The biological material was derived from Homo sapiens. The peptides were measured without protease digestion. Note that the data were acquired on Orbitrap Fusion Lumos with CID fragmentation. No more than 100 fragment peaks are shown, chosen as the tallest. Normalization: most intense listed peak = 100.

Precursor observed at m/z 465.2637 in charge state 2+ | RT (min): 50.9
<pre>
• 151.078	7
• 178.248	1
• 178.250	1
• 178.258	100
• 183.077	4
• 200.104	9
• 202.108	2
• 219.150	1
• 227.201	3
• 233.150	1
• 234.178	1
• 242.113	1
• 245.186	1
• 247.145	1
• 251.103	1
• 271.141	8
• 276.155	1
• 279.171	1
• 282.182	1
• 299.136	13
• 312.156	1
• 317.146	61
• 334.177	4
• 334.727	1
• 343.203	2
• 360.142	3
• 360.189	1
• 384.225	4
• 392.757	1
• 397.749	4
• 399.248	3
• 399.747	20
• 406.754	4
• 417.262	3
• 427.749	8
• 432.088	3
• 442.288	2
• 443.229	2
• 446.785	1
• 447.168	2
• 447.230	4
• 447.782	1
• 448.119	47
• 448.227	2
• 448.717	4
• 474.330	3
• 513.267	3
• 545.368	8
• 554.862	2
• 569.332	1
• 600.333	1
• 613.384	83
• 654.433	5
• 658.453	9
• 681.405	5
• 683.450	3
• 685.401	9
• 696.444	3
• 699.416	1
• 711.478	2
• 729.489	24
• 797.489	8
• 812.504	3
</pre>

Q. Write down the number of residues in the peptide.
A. Length: 9 residues.

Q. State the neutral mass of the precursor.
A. M = (m/z − 1.00728) × 2 = 928.513 Da.

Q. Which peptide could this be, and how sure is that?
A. RLFPVPGSG
Match probability: 95%
Other contenders: none found

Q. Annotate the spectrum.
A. 613.38 = b5 | 317.15 = y4 | 299.14 = y4-H2O | 427.75 = b8^2 | 399.25 = b3-H2O | 417.26 = b3 | 513.27 = y6 | 242.11 = int. PGS
Probable second peptide in the scan: AQALAKLTI, charge 2, m/z 464.79; its peaks: 200.10 = b2 | 233.15 = y2 | 271.14 = b3 | 384.23 = b4 | 474.33 = y4 | 545.37 = y5 | 658.45 = y6 | 696.44 = b7 | 729.49 = y7 | 797.49 = b8